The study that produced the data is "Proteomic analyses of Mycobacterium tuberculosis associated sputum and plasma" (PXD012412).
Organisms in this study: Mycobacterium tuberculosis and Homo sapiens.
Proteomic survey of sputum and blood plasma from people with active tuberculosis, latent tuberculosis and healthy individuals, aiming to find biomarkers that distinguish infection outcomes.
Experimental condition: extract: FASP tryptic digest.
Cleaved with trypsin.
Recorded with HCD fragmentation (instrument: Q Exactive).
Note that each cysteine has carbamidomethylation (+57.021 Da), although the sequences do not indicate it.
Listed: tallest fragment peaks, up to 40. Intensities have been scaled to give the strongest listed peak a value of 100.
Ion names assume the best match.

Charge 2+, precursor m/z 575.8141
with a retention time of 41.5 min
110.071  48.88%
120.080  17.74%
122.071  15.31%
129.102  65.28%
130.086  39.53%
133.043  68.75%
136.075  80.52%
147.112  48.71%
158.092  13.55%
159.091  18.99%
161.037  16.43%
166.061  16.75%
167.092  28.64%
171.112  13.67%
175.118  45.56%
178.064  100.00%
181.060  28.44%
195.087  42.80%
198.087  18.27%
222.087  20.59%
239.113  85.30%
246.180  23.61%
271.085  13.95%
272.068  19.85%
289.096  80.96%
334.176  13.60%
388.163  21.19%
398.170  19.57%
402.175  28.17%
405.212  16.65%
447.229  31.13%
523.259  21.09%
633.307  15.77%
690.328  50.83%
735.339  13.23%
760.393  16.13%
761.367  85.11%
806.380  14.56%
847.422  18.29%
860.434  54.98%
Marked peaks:
147.112 y1
246.180 y2
239.113 b2
402.175 b3
735.339 b6
806.380 b7
129.102 y1-H2O
130.086 y1-NH3
334.176 internal-YAV
398.170 internal-YYA
405.212 internal-YAVA
110.071 Imm-H
136.075 Imm-Y
Top candidate: THYYAVAVVK, 99%
Modified residues: none
Elemental formula: C55H83N13O14
Calculated monoisotopic mass: 1149.6182 Da
Bonds covered: 6 of 9
Observed mass: 1149.614 Da
Probable co-eluting peptide: CQVAGWGSQR (2+), giving y1 175.118, b2 289.096, b3 388.163, y4 447.229, y5 633.307, y6 690.328, y7 761.367, y8 860.434